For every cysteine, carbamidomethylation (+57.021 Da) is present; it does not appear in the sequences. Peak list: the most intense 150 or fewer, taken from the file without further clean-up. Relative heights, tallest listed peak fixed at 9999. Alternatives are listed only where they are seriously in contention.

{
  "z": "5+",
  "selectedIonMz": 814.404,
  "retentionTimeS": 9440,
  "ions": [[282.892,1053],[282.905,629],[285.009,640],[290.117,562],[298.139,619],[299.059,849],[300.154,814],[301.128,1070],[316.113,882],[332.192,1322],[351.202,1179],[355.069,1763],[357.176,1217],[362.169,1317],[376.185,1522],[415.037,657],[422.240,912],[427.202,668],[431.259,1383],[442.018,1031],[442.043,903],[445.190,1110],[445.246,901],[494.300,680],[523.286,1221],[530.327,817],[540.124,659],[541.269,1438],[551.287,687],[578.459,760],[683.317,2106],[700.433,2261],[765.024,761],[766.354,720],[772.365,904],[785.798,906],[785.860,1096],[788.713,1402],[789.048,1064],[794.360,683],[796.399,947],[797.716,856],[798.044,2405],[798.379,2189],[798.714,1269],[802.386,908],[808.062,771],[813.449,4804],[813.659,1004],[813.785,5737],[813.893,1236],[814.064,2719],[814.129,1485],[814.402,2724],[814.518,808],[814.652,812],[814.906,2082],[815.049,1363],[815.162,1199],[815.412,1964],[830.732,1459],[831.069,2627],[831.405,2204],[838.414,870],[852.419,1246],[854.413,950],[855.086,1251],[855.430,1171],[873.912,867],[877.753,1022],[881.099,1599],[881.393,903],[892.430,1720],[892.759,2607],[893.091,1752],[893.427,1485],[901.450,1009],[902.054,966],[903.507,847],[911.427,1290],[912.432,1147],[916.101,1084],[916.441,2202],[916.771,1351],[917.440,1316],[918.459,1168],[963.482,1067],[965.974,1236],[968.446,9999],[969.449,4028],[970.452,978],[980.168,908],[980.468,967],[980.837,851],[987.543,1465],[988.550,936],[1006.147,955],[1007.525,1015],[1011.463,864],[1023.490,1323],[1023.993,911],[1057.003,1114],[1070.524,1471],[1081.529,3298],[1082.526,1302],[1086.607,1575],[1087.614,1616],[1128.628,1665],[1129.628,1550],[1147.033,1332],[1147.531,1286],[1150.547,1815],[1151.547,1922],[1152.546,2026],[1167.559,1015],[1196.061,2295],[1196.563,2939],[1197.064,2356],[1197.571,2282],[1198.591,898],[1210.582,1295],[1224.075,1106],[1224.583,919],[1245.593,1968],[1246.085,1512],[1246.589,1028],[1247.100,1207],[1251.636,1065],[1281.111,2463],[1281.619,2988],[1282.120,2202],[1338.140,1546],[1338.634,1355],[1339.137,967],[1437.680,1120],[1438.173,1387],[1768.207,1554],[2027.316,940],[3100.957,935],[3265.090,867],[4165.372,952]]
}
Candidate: VEFILSFIHHIAEDEDHSDGVVANAAGLIGDLCTAFGK
Posterior probability: 90%
Modifications: only the fixed ones | Formula: C181H275N47O58S | Calculated mass: 4066.9735 Da | Share of listed intensity explained: 47% | Protein match: Karyopherin (importin) beta 1 (KPNB1, A0A671W630) | Protein's organism: Sparus aurata
Peaks accounted for:
968.446  y9
969.449  y9 M+1
1081.529  y10
1281.619  b23^2 M+1
1196.563  b21^2 M+1
814.402  parent^5
831.069  b22^3 M+1
892.759  b24^3 M+1
1281.111  b23^2
798.044  b21^3 M+1
1197.064  b21^2 M+2
1196.061  b21^2
1197.571  b21^2 M+3
831.405  b22^3 M+2
916.441  b25^3 M+1
1282.120  b23^2 M+2
798.379  b21^3 M+2
683.317  y6
1245.593  b22^2
893.091  b24^3 M+2
892.430  b24^3
1087.614  b9 M+1
1086.607  b9
1338.140  b24^2
376.185  b3
1246.085  b22^2 M+1
893.427  b24^3 M+3
830.732  b22^3
541.269  y10^2
1438.173  b27^2 M+1
1338.634  b24^2 M+1
916.771  b25^3 M+2
1082.526  y10 M+1
911.427  y8
798.714  b21^3 M+3
965.974  y20-H2O^2
523.286  y5
1247.100  b22^2 M+3
351.202  y3
912.432  y8 M+1
1437.680  b27^2
916.101  b25^3
1251.636  y12
1246.589  b22^2 M+2
970.452  y9 M+2
1339.137  b24^2 M+2
854.413  b23^3
796.399  y7
422.240  y4
316.113  int(AED)
797.716  b21^3
551.287  b14^3

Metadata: The sample originates from Sparus aurata. Recorded for this sample: material: skin mucus; treatment: hypoxia. The protein sample was treated with trypsin for digestion. The spectra were recorded on Q Exactive.